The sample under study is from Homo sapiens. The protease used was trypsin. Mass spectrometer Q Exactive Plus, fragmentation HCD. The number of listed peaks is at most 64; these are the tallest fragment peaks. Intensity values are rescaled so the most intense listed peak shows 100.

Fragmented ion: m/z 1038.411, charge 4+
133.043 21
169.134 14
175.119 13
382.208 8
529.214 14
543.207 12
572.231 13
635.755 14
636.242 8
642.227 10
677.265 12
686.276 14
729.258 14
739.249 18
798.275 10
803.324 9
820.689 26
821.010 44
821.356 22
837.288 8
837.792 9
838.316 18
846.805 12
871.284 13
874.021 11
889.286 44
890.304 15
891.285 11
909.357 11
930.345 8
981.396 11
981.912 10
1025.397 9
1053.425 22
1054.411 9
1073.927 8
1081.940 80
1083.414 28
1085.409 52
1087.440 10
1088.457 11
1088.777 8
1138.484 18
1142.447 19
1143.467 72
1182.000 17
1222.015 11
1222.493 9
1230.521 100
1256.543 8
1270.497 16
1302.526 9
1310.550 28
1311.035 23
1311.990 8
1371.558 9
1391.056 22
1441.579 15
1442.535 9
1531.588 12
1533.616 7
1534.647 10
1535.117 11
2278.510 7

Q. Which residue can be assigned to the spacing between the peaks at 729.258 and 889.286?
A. Gap: 160.028 | Match: cysteine (C) with carbamidomethylation | Residue mass: 160.031

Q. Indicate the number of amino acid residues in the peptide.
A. 35 amino acid residues.

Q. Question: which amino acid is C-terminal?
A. The residue is arginine (R).

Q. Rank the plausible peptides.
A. C[Carbamidomethyl]DQHTSC[Carbamidomethyl]PVGQTC[Carbamidomethyl]C[Carbamidomethyl]PSLGGSWAC[Carbamidomethyl]C[Carbamidomethyl]QLPHAVC[Carbamidomethyl]C[Carbamidomethyl]EDR
Certainty: almost certain
Also possible: none

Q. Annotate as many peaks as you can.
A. 175.119 = y1, 739.249 = y5, 838.316 = y6, 909.357 = y7, 1143.467 = y9, 572.231 = y9^2, 1256.543 = y10, 981.396 = y15^2, 1053.425 = y17^2, 1081.940 = y18^2, 1138.484 = y19^2, 1182.000 = y20^2, 1230.521 = y21^2, 820.689 = y21^3, 1310.550 = y22^2, 874.021 = y22^3, 1533.616 = y26^2, 642.227 = b5, 729.258 = b6, 889.286 = b7, 1085.409 = b9, 543.207 = b9^2, 1142.447 = b10, 1270.497 = b11, 635.755 = b11^2, 1371.558 = b12, 686.276 = b12^2, 1531.588 = b13, 1222.015 = y21-NH3^2, 871.284 = b7-H2O, 677.265 = b12-H2O^2, 837.288 = b14-H2O^2, 837.792 = b14-NH3^2, 133.043 = a1, 382.208 = internal-PVGQ

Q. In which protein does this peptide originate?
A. Progranulin (GRN, P28799), residues 444 to 478.

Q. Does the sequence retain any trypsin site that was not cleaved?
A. No, none.